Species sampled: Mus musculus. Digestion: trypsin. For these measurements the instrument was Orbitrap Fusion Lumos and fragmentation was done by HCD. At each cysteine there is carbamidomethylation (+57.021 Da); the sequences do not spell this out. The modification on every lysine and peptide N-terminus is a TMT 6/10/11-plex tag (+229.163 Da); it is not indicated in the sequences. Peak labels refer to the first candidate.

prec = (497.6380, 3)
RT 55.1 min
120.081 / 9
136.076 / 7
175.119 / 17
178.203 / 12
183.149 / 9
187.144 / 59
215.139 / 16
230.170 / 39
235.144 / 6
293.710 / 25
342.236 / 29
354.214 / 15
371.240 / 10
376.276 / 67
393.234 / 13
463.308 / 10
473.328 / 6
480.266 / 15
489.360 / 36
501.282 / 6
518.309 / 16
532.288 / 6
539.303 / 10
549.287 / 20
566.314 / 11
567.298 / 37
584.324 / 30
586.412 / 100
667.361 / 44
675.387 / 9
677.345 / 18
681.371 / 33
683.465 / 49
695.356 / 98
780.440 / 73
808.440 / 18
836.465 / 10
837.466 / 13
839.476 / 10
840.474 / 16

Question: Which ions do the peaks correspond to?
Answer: y1+ +K at 376.276; y2+ +L at 489.360; y3+ +P at 586.412; y3++ at 293.710; y4+ +P at 683.465; y4++ at 342.236; b1+ +Y at 393.234; b2+ +S at 480.266; b3+ +S at 567.298; b4+ +Q at 695.356; b5+ +L at 808.440; b3-H2O+ at 549.287; b4-H2O+ at 677.345; a3+ at 539.303; a4+ at 667.361; a5+ at 780.440; imm(Y) at 136.076; cleaved tag at 230.170

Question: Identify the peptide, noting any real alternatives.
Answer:
* YSSQLPPLK | 0.99

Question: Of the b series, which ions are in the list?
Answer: b1, b2, b3, b4 and b5.